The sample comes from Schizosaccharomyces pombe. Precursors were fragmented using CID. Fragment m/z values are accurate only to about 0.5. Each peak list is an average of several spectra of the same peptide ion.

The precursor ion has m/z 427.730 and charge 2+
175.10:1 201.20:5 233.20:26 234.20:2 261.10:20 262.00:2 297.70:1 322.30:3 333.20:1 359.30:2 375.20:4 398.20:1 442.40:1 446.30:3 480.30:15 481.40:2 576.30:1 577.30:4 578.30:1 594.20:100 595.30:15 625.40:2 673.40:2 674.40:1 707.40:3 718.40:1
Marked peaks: 594.20 -> y5, 233.20 -> a2, 261.10 -> b2, 480.30 -> y4, 595.30 -> y5 13C, 577.30 -> y5-NH3, 375.20 -> b3, 322.30 -> y2, 446.30 -> b4, 707.40 -> y6, 481.40 -> y4 13C, 175.10 -> y1, 578.30 -> y5-NH3 13C
ID: FLNASFR (99%)
Modified residues: none | Molecular formula: C40H59N11O10 | Calculated mass: 853.4446 Da | Explained intensity: 89% | Cleavages seen: 6 of 6 | Species: Schizosaccharomyces pombe | Stretches of unproven order: none